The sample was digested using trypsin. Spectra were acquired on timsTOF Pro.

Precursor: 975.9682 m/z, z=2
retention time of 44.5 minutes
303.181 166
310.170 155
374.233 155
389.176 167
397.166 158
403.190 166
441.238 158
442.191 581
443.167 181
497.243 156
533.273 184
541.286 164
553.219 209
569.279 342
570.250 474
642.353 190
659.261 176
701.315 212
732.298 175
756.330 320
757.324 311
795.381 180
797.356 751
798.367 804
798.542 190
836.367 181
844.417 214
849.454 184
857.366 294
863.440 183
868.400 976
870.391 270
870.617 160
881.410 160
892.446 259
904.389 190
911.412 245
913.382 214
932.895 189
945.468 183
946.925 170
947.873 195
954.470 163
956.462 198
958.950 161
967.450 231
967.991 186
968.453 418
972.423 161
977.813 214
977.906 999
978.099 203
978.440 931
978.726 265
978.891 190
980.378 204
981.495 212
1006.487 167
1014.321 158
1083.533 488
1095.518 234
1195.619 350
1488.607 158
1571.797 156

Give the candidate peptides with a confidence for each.
PETNQWTLIAPMHEQR - 0.99

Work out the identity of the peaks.
* 303.18 = y2
* 569.28 = y4
* 868.40 = y7
* 981.50 = y8
* 1195.62 = y10
* 442.19 = b4
* 570.25 = b5
* 756.33 = b6
* 857.37 = b7
* 1083.53 = b9
* 553.22 = b5-NH3
* 967.45 = parent-NH3 2+

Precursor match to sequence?
The computed m/z is 975.9782; the error is therefore -10.2 ppm.

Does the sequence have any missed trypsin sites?
Count: 0.

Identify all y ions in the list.
y2, y4, y7, y8 and y10.

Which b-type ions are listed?
b4, b5, b6, b7 and b9.